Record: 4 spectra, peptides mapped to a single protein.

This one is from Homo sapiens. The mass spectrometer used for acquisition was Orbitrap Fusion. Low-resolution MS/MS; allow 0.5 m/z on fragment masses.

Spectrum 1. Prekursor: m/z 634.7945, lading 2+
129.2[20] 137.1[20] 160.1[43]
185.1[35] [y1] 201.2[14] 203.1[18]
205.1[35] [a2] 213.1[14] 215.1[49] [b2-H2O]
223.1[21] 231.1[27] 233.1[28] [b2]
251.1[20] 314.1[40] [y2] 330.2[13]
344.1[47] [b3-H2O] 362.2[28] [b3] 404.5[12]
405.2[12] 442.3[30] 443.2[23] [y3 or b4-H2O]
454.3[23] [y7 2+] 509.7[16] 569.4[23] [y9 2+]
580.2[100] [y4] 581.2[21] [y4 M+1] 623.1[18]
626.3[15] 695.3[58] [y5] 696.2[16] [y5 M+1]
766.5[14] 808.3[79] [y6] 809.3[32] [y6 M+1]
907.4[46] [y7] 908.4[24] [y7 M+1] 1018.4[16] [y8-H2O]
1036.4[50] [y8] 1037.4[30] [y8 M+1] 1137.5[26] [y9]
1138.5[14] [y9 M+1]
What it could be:
  MTEVLDHEER[Label:13C(6)15N(4)] | 99%

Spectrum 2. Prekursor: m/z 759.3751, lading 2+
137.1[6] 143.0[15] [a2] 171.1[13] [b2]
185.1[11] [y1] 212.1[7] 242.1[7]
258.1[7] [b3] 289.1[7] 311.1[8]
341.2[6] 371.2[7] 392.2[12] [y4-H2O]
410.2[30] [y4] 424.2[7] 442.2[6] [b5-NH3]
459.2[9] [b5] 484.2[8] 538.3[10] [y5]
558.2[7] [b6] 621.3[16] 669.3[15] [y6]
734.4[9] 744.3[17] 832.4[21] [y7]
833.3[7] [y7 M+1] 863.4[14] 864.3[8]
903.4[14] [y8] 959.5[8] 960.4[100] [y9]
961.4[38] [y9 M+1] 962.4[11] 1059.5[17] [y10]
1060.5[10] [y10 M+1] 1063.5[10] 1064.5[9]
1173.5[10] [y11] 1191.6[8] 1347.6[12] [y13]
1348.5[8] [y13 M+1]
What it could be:
  AVSSNVGAYMQPGAR[Label:13C(6)15N(4)] | 99%

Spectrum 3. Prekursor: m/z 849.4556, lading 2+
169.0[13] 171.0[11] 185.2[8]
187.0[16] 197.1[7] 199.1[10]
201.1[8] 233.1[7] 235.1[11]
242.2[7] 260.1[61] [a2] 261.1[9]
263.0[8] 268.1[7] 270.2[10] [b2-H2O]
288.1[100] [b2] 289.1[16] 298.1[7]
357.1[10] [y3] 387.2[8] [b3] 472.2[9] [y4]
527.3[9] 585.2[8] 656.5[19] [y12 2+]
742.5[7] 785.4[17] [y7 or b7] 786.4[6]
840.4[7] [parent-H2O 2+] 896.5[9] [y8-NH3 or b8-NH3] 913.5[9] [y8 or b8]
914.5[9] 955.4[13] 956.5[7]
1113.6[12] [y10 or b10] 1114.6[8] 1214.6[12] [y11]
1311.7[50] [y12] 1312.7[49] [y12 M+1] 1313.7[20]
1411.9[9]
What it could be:
  TWVPTSLQSLIDMAK[Label:13C(6)15N(2)] | 99%

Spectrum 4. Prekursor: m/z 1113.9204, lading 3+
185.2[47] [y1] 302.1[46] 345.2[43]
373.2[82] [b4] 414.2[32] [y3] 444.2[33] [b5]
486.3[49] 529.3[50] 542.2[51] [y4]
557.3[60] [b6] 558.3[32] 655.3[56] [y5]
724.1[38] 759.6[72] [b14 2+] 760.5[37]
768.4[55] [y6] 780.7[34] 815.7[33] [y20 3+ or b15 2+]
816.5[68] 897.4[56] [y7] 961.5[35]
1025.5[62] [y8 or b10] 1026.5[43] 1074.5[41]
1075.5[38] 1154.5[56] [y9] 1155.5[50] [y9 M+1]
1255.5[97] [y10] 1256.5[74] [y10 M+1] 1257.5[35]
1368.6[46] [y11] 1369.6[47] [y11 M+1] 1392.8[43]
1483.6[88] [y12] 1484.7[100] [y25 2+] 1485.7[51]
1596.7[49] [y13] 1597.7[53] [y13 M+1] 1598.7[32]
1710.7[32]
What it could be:
  APGFALPELEHNLQLLIDLTEQEIIQNDR[Label:13C(6)15N(4)] | 99%

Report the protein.
Tuftelin-interacting protein 11 (TFIP11, Q9UBB9).

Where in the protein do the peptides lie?
APGFALPELEHNLQLLIDLTEQEIIQNDR (312-340), MTEVLDHEER (359-368), AVSSNVGAYMQPGAR (714-728), TWVPTSLQSLIDMAK (823-837).

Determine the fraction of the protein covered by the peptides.
69 of 837 residues; coverage 8%.